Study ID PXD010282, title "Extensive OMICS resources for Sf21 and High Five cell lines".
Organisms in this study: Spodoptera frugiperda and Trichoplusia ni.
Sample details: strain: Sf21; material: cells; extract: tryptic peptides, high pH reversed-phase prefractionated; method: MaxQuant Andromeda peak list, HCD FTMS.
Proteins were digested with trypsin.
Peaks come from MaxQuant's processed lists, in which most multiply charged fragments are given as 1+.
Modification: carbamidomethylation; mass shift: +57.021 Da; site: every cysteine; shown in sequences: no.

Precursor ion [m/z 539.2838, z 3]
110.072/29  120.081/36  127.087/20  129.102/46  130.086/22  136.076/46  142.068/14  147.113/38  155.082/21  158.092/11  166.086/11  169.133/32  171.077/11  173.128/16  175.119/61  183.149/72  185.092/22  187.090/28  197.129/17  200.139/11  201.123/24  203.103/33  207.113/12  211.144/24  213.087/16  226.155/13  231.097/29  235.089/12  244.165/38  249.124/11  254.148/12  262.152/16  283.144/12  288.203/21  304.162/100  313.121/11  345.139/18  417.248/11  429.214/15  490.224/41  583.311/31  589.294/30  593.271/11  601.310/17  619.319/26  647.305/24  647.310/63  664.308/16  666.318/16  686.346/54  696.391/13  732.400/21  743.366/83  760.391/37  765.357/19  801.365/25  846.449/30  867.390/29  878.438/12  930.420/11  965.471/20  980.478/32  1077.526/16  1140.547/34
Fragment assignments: 158.09 y1-NH3 | 175.12 y1 | 254.15 int(GPV) | 304.16 y2 | 490.22 y4 | 583.31 b5-CH4SO | 589.29 y5 | 647.31 b5 | 686.35 y6 | 696.39 b6-CH4SO | 732.40 a6 | 743.37 y7 | 760.39 b6
Interpretation: KEIEM(+15.99)LLGPVADER
Match confidence: almost certain
Alternative assignments: none found
Modified residues: oxidation on M5
Elemental formula: C69H118N18O24S
Error: +0.5 ppm
Matched intensity: 30%
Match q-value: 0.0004
Observed mass: 1614.830 Da